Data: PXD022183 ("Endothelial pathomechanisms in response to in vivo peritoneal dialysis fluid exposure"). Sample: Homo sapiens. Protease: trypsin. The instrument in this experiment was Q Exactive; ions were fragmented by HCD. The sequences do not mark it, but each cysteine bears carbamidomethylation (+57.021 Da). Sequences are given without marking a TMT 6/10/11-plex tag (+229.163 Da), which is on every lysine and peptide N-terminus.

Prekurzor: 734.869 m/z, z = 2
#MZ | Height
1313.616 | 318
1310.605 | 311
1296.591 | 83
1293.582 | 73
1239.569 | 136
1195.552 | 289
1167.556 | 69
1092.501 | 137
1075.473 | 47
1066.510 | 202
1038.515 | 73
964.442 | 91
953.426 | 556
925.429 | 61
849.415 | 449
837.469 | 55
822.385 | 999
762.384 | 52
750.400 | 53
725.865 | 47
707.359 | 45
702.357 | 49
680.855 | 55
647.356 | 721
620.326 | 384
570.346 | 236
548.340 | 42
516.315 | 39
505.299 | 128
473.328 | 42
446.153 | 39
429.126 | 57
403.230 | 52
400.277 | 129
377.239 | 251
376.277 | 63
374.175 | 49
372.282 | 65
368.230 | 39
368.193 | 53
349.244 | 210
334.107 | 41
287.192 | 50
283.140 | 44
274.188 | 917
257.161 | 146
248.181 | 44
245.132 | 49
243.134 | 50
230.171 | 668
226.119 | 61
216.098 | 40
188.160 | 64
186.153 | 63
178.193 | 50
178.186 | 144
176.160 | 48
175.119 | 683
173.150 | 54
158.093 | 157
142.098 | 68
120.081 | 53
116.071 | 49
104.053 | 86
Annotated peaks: imm M (104.053); imm F (120.081); y_1-NH3 (158.093); y_1 (175.119); cleaved tag (230.171); int LE (243.134); int ML (245.132); y_2-NH3 (257.161); y_2 (274.188); int SDM (334.107); a_1 (349.244); int MLE (374.175); b_1 (377.239); y_3 (403.230); int QDSD (446.153); b_2 (505.299); y_4 (516.315); b_3 (620.326); y_5 (647.356); b_4 (707.359); p-H2O 2+ (725.865); y_6 (762.384); b_5 (822.385); y_7 (849.415); a_6 (925.429); b_6 (953.426); y_8 (964.442); a_7 (1038.515); b_7 (1066.510); y_9-NH3 (1075.473); y_9 (1092.501); a_8 (1167.556); b_8 (1195.552)
Candidate sequences:
1. FQDSDMLEVR: 99%
Formula: C60[13C]4H102N15[15N]O21S
Taxon: Homo sapiens
Precursor neutral mass: 1467.723 Da
Residues whose order the peaks leave open: none